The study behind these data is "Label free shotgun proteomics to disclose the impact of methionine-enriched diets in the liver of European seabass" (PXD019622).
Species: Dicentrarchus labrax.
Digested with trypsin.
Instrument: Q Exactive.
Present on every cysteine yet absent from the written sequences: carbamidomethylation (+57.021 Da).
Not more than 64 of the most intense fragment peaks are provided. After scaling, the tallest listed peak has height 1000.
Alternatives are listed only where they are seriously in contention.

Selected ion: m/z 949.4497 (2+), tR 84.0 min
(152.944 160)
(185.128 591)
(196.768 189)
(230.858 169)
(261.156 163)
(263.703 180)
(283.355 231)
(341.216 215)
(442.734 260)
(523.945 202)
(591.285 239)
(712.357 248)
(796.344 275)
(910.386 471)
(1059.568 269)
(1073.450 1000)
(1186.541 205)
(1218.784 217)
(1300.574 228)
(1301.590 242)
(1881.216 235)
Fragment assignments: 796.344 y6; 910.386 y7 +N; 1073.450 y8 +Y; 1186.541 y9 +I; 1300.574 y10 +N; 185.128 b2 +LA; 712.357 b7
Possible identities:
- LALDGQNIYNSCCTLR [0.90]
Modified residues: only the fixed ones | Elemental formula: C78H128N24O27S2 | Theoretical neutral mass: 1896.8822 Da | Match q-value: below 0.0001 | Protein's organism: Dicentrarchus labrax | Order not shown by the fragments: L1-A2, L3-Q6, S11-R16